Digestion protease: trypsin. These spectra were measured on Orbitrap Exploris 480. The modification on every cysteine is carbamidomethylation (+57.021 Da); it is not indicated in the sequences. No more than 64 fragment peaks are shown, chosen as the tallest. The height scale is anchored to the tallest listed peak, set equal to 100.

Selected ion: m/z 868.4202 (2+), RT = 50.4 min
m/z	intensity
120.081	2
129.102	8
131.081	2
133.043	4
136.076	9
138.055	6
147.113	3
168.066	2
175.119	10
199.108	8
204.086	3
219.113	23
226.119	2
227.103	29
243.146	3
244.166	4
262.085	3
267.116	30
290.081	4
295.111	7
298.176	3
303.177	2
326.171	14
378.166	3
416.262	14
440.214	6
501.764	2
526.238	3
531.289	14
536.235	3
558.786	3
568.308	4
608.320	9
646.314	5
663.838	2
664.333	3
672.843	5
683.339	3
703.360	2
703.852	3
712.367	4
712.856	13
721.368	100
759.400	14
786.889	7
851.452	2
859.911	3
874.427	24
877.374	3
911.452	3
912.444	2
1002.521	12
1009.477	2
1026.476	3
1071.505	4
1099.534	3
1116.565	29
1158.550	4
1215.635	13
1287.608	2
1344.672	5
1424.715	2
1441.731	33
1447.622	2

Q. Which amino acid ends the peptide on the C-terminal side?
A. Residue: arginine (R).

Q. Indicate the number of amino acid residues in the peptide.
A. The peptide has 14 residues.

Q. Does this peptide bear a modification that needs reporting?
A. No, there is none to report.

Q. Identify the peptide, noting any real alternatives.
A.
1) YMPEVNKDLDDLQR, 0.99

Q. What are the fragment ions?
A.
136.076 immonium Y
175.119 y1+
199.108 PE-CO internal
227.103 PE internal
243.146 NK internal
267.116 a2+
295.111 b2+
303.177 y2+
326.171 PEV internal
416.262 y3+
440.214 PEVN internal
501.764 y8++
531.289 y4+
558.786 y9++
568.308 PEVNK internal
608.320 y10++
646.314 y5+
663.838 y11-H2O++
664.333 y11-NH3++
672.843 y11++
683.339 PEVNKD internal
712.367 y12-H2O++
712.856 y12-NH3++
721.368 y12++
759.400 y6+
786.889 y13++
859.911 prec-NH3++
874.427 y7+
1002.521 y8+
1099.534 y9-NH3+
1116.565 y9+
1215.635 y10+
1344.672 y11+
1441.731 y12+